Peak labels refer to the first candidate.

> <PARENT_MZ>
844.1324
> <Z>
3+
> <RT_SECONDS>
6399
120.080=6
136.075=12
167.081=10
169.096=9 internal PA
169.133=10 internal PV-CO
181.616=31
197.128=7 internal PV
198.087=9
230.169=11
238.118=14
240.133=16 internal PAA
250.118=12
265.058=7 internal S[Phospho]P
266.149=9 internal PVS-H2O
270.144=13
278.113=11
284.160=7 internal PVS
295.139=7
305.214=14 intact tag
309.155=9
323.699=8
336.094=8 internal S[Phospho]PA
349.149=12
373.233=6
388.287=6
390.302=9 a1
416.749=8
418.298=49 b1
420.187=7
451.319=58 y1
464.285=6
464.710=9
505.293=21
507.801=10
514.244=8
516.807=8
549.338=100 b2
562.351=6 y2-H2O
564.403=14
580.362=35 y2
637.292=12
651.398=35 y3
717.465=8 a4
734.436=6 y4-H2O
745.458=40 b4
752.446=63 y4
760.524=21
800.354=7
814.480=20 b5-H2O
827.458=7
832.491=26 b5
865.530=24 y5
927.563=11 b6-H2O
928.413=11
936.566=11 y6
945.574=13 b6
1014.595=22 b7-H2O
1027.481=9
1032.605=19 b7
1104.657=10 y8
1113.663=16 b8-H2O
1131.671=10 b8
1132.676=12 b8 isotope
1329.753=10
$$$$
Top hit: [TMTpro]-LMPVSLSVQS[Phospho]PAALTAEK[TMTpro] (confidence 99%)
Formula: C97[13C]14H191N22[15N]4O35PS | Monoisotopic mass: 2529.3775 Da | Error: -0.8 ppm | Share of listed intensity explained: 67% | Backbone bonds with an ion: 14 of 17 | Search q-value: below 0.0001 | Source protein: Protein HIRA (HIRA, P54198) | Location: 652-669 | Precursor neutral mass: 2529.375 Da | Order not shown by the fragments: P3-V4, Q9-S10, P11-A12

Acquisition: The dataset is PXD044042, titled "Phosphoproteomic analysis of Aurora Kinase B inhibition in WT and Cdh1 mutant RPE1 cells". Source species: Homo sapiens. Experimental condition: strain: RPE1; material: cells; tmt mix: wild type and Cdh1 mutant, barasertib and untreated. The protein sample was treated with trypsin for digestion. Instrument used: Orbitrap Eclipse. Fragmentation used: HCD.